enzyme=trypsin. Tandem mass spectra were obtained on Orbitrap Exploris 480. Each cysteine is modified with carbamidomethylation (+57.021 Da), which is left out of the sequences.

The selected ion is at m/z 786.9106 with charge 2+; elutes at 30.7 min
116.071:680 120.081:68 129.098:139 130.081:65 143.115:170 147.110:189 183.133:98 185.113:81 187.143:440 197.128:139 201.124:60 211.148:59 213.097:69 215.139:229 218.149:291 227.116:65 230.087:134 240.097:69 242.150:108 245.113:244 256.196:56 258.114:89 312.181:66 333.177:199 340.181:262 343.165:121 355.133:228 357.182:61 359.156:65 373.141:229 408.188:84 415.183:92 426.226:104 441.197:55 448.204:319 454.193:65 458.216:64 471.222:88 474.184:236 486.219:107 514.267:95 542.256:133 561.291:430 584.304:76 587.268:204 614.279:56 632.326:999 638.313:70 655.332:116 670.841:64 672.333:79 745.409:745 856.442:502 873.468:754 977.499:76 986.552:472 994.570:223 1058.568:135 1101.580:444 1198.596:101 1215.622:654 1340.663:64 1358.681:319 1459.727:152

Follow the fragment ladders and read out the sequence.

A neutral mass of 1571.807 Da follows from the precursor at m/z 786.9106 with charge 2+.

y ladder, read from the C-terminal end, beginning with water plus a proton (19.018):
y2 218.149: +199.131 = maybe A + K; order not shown
y3 333.177: +115.028 = D
y4 448.204: +115.027 = D
y5 561.291: +113.087 = L/I
y6 632.326: +71.035 = A
y7 745.409: +113.083 = L/I
y8 873.468: +128.059 = Q
y9 986.552: +113.084 = L/I
y10 1101.580: +115.028 = D
y11 1215.622: +114.042 = N
y12 1358.681: +143.059 = E(+14.02)
y13 1459.727: +101.046 = T
From the last y ion to the intact peptide (MH+): 113.09 = L/I

With a proton (1.007) as the starting point, the b ladder from the N-terminus reads:
b2 215.139: +214.132 = maybe L/I + T; order not shown
b(n) 587.268: +372.129 = residues not identified by this step

Reading, N- to C-terminus: LTE(me)NDLQLALDD<gap 199.131> (unresolved stretches are given as masses). Leu and Ile weigh the same, so both are written L.

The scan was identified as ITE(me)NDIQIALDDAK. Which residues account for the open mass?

199.131 = AK (calculated 199.132)
The whole peptide comes to 1571.804 Da, against 1571.807 measured.

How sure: 90%
Interpreted peaks:
187.143,a2
197.128,b2-H2O
201.124,y2-NH3
215.139,b2
218.149,y2
242.150,int IQ
245.113,int TE(me)
333.177,y3
359.156,int TE(me)N
415.183,int ALDD
448.204,y4
471.222,int NDIQ
474.184,int TE(me)ND
486.219,int E(me)NDI
561.291,y5
587.268,b5
632.326,y6
670.841,y12-H2O(2+)
745.409,y7
856.442,y8-NH3
873.468,y8
986.552,y9
1101.580,y10
1198.596,y11-NH3
1215.622,y11
1340.663,y12-H2O
1358.681,y12
1459.727,y13